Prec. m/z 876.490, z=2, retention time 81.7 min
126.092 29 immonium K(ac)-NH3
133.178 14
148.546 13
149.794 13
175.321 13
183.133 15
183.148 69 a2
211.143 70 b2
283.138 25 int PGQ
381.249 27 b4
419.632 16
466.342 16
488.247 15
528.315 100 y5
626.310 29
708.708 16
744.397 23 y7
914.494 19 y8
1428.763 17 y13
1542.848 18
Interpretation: PLIGLGTWK(+42.01)SEPGQVK
Match confidence: 90%
Share of listed intensity explained: 68%
Backbone bonds with an ion: 6 of 15
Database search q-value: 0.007
Neutral mass: 1750.965 Da
Specificity: one end was not made by the enzyme
Residues the ladder does not order: P1-L2, L5-W8, S10-E11, P12-K16

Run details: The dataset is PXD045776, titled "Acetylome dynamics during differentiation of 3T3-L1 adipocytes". The sample under study is from Mus musculus. Experimental condition: strain: 3T3-L1; material: differentiating adipocyte cells; extract: acetyl-lysine peptide immunoaffinity enrichment. Protease: trypsin. Acquired on Q Exactive HF.